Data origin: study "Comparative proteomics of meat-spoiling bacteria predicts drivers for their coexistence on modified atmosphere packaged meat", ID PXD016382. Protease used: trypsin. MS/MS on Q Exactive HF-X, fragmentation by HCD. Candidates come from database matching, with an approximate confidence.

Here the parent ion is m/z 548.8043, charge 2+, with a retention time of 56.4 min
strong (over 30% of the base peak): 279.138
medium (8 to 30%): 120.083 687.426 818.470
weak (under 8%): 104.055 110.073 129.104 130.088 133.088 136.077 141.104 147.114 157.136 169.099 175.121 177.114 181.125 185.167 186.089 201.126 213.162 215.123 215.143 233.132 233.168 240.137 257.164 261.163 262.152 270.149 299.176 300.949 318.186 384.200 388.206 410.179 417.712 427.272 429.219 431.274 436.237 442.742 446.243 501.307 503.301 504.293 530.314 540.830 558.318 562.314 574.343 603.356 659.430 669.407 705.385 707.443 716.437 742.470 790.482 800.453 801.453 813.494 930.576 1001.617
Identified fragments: 104.06: M immonium, 120.08: F immonium, 136.08: Y immonium, 186.09: internal-QG, 233.17: internal-LF-CO, 240.14: b2-NH3+, 257.16: b2+, 261.16: internal-LF, 279.14: y2+, 299.18: internal-QGL, 318.19: internal-GLF, 410.18: y3+, 427.27: b4+, 431.27: internal-GLFI, 446.24: internal-QGLF, 574.34: b5+, 659.43: a6+, 687.43: b6+, 800.45: b7-H2O+, 818.47: b7+
First choice: KQGLFIMPY (98%)
Theoretical neutral mass: 1095.5787 Da
Backbone bonds with an ion: 5 of 8
Source protein: Gfo/Idh/MocA family oxidoreductase (KIJ07_06595, A0ABS7V3W6)
Protein positions: 116-124
Species: Leuconostoc gelidum
Specificity: one end was not made by the enzyme
Residues whose order the peaks leave open: K1-Q2, G3-L4, P8-Y9